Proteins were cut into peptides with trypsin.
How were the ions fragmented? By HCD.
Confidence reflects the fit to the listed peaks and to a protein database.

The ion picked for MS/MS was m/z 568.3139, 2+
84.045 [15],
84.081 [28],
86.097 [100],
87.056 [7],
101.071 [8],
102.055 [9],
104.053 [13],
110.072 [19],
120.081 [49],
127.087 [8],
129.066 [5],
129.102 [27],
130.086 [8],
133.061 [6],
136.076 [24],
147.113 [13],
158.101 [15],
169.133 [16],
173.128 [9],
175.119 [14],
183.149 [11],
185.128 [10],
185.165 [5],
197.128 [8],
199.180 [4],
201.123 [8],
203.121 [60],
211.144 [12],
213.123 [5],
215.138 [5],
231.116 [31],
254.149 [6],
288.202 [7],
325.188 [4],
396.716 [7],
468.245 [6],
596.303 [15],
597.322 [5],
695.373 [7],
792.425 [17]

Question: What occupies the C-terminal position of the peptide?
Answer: Lysine [K].

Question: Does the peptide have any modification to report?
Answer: No, there is none to report.

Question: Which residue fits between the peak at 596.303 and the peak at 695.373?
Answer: It works out to 99.070, which fits valine (V) (residue mass 99.068).

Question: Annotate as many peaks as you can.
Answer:
84.081,imm K-NH3
86.097,imm L/I
101.071,int GA-CO
104.053,imm M
120.081,imm F
129.066,int GA
129.102,y1-H2O
130.086,y1-NH3
147.113,y1
169.133,int PV-CO
183.149,int LP-CO
197.128,int PV
203.121,a2
211.144,int LP
231.116,b2
254.149,int PVG
325.188,int PVGA
396.716,y8^2
468.245,y4
596.303,y6
695.373,y7
792.425,y8

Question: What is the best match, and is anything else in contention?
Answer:
#1 MVLPVGASSFK, probability 99%